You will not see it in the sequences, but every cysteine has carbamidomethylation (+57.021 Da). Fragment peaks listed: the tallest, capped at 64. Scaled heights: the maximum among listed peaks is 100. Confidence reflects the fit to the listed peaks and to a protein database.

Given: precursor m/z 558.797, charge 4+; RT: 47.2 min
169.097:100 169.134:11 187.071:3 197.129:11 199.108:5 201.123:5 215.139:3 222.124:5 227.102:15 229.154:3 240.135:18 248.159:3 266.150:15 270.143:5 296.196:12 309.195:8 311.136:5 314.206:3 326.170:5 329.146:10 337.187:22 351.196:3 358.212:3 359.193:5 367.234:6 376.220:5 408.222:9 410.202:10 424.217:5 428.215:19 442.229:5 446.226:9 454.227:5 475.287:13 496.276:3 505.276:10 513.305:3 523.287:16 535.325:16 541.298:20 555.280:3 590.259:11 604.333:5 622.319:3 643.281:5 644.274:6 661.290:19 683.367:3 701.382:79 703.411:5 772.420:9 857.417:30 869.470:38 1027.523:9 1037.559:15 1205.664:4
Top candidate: FGQGEAAPVVAPAPAPAPEVQTK
Posterior probability: 99%
Formula: C101H158N26O31; Monoisotopic mass: 2231.1586 Da; Share of listed intensity explained: 58%; Cleavages seen: 12 of 22; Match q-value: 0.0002; Source protein: Outer membrane protein A (ompA, P0A911); Residues: 191-213; Order not fixed by the main ion series: F1-A6, P8-V9, V10-A11, P12-A13, P14-A15, T22-K23
Peak labels:
y6 701.382
y8 869.470
b9 857.417
internal APAP 337.187
b7 661.290
internal AAP 240.135
internal PVVAPA 535.325
y10 1037.559
internal PAP 266.150
y4 475.287
internal PVV 296.196
b6 590.259
internal PAPAPA 505.276
internal GEAA 329.146
b11 1027.523
y7 772.420
b7-NH3 644.274
internal APVV 367.234
y3 376.220
y3-NH3 359.193
b7-H2O 643.281
y5 604.333
internal PEV 326.170
internal PEVQ 454.227
y12 1205.664
internal PEVQT 555.280
y2 248.159
internal PAPEVQ 622.319
y6²⁺ 351.196
y3-H2O 358.212
y6-H2O 683.367

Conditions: Species: Escherichia coli. Recorded for this sample: run type: fraction series; material: cells; pool: peptides of all growth temperatures (37°C and 42°C); extract: high pH reversed-phase peptide fraction. The proteins were cleaved with trypsin. Source instrument: Q Exactive.